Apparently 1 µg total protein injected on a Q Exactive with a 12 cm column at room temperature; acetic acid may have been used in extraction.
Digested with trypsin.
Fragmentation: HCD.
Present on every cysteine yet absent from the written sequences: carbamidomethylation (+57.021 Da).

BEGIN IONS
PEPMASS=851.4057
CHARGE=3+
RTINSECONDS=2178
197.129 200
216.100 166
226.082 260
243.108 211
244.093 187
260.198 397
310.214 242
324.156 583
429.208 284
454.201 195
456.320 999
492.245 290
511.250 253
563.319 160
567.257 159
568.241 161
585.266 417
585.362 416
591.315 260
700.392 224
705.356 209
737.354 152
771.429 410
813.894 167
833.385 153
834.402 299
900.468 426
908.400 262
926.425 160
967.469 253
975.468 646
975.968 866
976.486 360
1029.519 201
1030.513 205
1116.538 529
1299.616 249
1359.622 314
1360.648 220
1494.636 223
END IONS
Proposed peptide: VSNQSSPPEPAVNESEEADEPVLK
Match confidence: 0.99
PTMs: none
Elemental formula: C107H170N28O44
Calculated mass: 2551.1926 Da
Precursor mass error: +1.1 ppm
Explained intensity: 76%
Bonds covered: 12 of 23
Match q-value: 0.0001
Measured neutral mass: 2551.195 Da
Order taken from the database: V1-Q4, P7-E9, P10-V12, N13-E14, P21-V22, L23-K24
Fragment ions: internal-PV at 197.129, internal-QS at 216.100, internal-NE-18 at 226.082, internal-NQ at 243.108, internal-NE at 244.093, y2 at 260.198, internal-PVL at 310.214, internal-PPE at 324.156, b4 at 429.208, y4 at 456.320, internal-PPEPA at 492.245, internal-PAVNE at 511.250, b6-18 at 585.266, y5 at 585.362, internal-PPEPAV at 591.315, y6 at 700.392, y7 at 771.429, y15(2+) at 813.894, y8 at 900.468, b9-18 at 908.400, b9 at 926.425, y18(2+) at 975.468, y18(2+) M+1 at 975.968, y9 at 1029.519, y10 at 1116.538, y12 at 1359.622